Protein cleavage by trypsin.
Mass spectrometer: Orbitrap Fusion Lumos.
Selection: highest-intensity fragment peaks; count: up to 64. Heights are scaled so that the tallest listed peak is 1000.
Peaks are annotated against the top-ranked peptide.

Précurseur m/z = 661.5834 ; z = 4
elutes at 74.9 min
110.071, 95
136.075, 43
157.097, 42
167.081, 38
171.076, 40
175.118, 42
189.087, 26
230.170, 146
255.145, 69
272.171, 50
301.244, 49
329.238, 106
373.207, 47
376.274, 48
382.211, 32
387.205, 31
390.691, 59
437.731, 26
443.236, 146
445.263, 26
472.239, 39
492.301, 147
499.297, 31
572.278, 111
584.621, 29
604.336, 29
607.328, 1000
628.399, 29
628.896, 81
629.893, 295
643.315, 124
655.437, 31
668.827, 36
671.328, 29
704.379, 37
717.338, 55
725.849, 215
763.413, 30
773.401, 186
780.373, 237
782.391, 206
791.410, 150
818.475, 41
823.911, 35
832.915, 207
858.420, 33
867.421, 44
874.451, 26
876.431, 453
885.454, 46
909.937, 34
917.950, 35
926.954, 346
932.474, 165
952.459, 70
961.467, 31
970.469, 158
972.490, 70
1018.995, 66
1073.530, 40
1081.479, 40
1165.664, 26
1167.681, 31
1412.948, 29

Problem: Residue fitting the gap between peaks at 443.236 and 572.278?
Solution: The spacing comes out at 129.042. That corresponds to glutamate (E), residue mass 129.043.

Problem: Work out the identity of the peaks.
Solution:
110.07	immonium H
136.08	immonium Y
171.08	internal-ST-H2O
175.12	y(1)
189.09	internal-ST
230.17	tag ion
255.15	y(2)-NH3
272.17	y(2)
301.24	a(1)
329.24	b(1)
390.69	y(7) 2+
443.24	y(4)
492.30	b(2)
572.28	y(5)
584.62	y(15) 3+
607.33	b(3)
643.32	y(6)
668.83	y(11) 2+
704.38	b(4)
717.34	y(12)-NH3 2+
725.85	y(12) 2+
763.41	a(5)
773.40	b(5)-H2O
780.37	y(7)
782.39	y(13) 2+
791.41	b(5)
823.91	y(14)-H2O 2+
832.92	y(14) 2+
867.42	y(15)-H2O 2+
874.45	b(6)-H2O
876.43	y(15) 2+
917.95	y(16)-H2O 2+
926.95	y(16) 2+
932.47	b(14) 2+
970.47	y(17) 2+
1019.00	y(18) 2+
1081.48	y(9)

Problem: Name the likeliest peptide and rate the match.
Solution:
1. (tmt)-VYDPSTSTLNVRWDHAEGNPR (confidence 99%)

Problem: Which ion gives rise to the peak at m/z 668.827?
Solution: Peak at m/z 668.827, assigned y(11) 2+: the last 11 residues (VRWDHAEGNPR), charge 2+.